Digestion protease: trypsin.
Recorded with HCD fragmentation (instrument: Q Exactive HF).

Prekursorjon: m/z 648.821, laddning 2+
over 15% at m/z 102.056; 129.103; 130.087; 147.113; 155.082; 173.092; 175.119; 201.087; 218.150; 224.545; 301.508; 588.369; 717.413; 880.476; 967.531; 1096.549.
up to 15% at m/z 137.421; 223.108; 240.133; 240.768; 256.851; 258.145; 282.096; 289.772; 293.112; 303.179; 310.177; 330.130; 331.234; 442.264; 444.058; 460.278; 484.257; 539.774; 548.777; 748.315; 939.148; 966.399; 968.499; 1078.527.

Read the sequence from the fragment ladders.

The neutral mass calculated from the precursor m/z 648.821 and charge 2+ is 1295.627 Da.

The y series goes from the C-terminus, and its starting value is water plus a proton (19.018):
y1 147.113: +128.095 = K
y2 218.150: +71.037 = A
y3 331.234: +113.084 = L/I
y4 460.278: +129.044 = E
y5 588.369: +128.091 = K
y6 717.413: +129.044 = E
y7 880.476: +163.063 = Y
y9 1096.549: +216.073 = perhaps D + T, or E + S (order unknown)
Whole peptide (MH+) minus the last y ion: 200.09 = perhaps A + E (order unknown)

b ladder, read from the N-terminal end, beginning with a proton (1.007):
b2 201.087: +200.080 = perhaps A + E (order unknown)
b3 330.130: +129.043 = E
b? 966.399: +636.269 = an unresolved gap
Final b -> MH+ less water: 312.23 = an unresolved gap

Between the cleavages of b 330.130 and y 880.476, by the precursor mass: 87.04 = S

These steps get as far as [200.080]ESYEKELAK, leaving the gaps open. Read L as L or I.

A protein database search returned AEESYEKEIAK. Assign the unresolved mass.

Gap 200.080 -> AE (200.080)
The peptide's calculated mass is 1295.625 Da.

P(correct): 0.99
Fragment ions: 102.056 is immonium E | 129.103 is y1-H2O | 130.087 is y1-NH3 | 147.113 is y1 | 173.092 is a2 | 201.087 is b2 | 218.150 is y2 | 240.133 is int EK-H2O | 258.145 is int EK | 293.112 is int YE | 330.130 is b3 | 331.234 is y3 | 442.264 is y4-H2O | 460.278 is y4 | 484.257 is y8^2+ | 539.774 is y9-H2O^2+ | 548.777 is y9^2+ | 588.369 is y5 | 717.413 is y6 | 880.476 is y7 | 966.399 is b8 | 1078.527 is y9-H2O | 1096.549 is y9